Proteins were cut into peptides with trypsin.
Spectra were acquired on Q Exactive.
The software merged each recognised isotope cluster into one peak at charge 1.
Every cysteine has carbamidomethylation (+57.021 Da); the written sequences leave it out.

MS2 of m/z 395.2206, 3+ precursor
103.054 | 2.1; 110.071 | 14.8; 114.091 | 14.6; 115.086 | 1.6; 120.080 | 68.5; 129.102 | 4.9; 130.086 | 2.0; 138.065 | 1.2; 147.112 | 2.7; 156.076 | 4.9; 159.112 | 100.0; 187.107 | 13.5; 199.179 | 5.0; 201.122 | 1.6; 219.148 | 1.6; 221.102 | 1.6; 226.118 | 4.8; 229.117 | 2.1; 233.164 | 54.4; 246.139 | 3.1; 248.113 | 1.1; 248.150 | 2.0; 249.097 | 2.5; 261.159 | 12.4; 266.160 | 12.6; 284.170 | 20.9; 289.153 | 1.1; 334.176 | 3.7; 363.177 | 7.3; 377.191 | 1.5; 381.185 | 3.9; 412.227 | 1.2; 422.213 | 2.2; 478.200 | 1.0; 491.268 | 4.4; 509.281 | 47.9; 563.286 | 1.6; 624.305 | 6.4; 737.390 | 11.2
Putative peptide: SVFIIDPQHK
Estimated confidence: 99%
Not ruled out: nothing close
Precursor mass error: +0.2 ppm
Backbone bonds with an ion: 8 of 9
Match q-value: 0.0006
Matched peaks:
ion	m/z
Imm-H	110.071
Imm-F	120.080
y1-18	129.102
y1-17	130.086
y1	147.112
a2	159.112
b2	187.107
int(ID-28)	201.122
int(PQ)	226.118
int(ID)	229.117
int(FI-28)	233.164
int(FI)	261.159
y2-18	266.160
y2	284.170
b3	334.176
int(PQH)	363.177
y3	412.227
int(DPQH)	478.200
y4-18	491.268
y4	509.281
y5	624.305
y6	737.390